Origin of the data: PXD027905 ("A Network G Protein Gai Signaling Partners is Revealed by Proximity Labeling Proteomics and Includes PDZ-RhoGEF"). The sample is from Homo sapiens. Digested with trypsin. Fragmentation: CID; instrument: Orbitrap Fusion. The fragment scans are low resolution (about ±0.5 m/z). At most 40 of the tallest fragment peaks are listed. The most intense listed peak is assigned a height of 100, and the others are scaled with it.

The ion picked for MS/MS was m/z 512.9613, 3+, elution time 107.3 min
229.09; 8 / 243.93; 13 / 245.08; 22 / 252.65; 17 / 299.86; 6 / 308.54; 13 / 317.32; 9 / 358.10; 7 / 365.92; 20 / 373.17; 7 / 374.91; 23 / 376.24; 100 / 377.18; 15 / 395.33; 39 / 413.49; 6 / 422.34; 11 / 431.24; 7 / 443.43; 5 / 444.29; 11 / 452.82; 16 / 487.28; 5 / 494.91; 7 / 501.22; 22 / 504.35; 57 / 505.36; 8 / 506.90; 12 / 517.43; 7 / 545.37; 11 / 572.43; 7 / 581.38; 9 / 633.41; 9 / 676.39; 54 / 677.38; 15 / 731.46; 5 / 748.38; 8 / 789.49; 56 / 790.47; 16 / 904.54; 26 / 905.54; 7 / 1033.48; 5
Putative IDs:
  (tmt)-TITMLDEQK(tmt) [0.99]
Molecular formula: C61[13C]8H119N13[15N]2O21S
Monoisotopic mass: 1535.8635 Da
Mass error: -0.9 ppm
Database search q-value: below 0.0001
Protein match: Synaptosomal-associated protein 23 (SNAP23, O00161)
Location: 41-49
Measured neutral mass: 1535.862 Da
Labelled peaks:
| m/z | ion |
|---|---|
| 252.65 | y(2)²⁺ |
| 317.32 | y(3)²⁺ |
| 365.92 | y(4)-H2O²⁺ |
| 374.91 | y(4)²⁺ |
| 376.24 | y(1) |
| 377.18 | y(1) 13C |
| 395.33 | b(5)²⁺ |
| 422.34 | y(5)-H2O²⁺ |
| 431.24 | y(5)²⁺ |
| 444.29 | b(2) |
| 452.82 | b(6)²⁺ |
| 487.28 | y(2)-NH3 |
| 504.35 | y(2) |
| 505.36 | y(2) 13C |
| 545.37 | b(3) |
| 572.43 | b(8)-H2O²⁺ |
| 581.38 | b(8)²⁺ |
| 633.41 | y(3) |
| 676.39 | b(4) |
| 677.38 | b(4) 13C |
| 731.46 | y(4)-NH3 |
| 748.38 | y(4) |
| 789.49 | b(5) |
| 790.47 | b(5) 13C |
| 904.54 | b(6) |
| 905.54 | b(6) 13C |
| 1033.48 | b(7) |